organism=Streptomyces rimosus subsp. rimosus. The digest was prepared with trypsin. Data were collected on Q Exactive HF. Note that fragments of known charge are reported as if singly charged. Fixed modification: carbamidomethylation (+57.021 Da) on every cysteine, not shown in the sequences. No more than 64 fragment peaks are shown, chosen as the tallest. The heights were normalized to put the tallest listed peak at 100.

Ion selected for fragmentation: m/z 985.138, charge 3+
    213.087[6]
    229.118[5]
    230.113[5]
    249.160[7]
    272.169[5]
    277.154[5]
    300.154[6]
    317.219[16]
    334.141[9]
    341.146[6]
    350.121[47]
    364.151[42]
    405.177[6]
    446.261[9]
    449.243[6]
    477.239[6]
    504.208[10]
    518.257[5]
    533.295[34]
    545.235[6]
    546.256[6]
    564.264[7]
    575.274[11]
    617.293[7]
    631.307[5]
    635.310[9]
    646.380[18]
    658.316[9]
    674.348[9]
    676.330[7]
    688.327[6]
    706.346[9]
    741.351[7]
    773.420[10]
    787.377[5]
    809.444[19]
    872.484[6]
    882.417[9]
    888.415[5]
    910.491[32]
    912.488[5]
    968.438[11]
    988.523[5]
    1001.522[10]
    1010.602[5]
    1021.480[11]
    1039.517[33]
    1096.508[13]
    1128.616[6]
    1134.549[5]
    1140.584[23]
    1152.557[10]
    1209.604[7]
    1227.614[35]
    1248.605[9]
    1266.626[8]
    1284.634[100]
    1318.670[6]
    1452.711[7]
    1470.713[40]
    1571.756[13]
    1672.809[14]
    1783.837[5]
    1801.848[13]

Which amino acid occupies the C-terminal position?
Lysine (K)

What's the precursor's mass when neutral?
2952.392 Da, obtained as 3 × (m/z − 1.00728).

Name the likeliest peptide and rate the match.
AEYLSAAFDAIETTWGSTETYLSEGLK
Certainty: 99%

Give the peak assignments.
230.11: int. SAA, 249.16: int. YL-CO, 277.15: int. YL, 300.15: int. DAI, 317.22: y3, 334.14: int. AFD, 364.15: b3, 405.18: int. AAFD, 446.26: y4, 449.24: a4, 477.24: b4, 533.30: y5, 546.26: b5-H2O, 564.26: b5, 617.29: b6-H2O, 635.31: b6, 646.38: y6, 688.33: b7-H2O, 706.35: b7, 809.44: y7, 910.49: y8, 968.44: b9, 1021.48: b10-H2O, 1039.52: y9, 1134.55: b11-H2O, 1140.58: y10, 1152.56: b11, 1209.60: y11-H2O, 1227.61: y11, 1266.63: y12-H2O, 1284.63: y12, 1452.71: y13-H2O, 1470.71: y13, 1571.76: y14, 1672.81: y15, 1783.84: y16-H2O, 1801.85: y16

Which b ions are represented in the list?
b3, b4, b5, b6, b7, b9 and b11.

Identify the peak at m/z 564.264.
m/z 564.264 is b5: the first 5 residues (AEYLS), charge 1+.

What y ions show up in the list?
y3, y4, y5, y6, y7, y8, y9, y10, y11, y12, y13, y14, y15 and y16.

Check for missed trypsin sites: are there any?
The peptide contains none.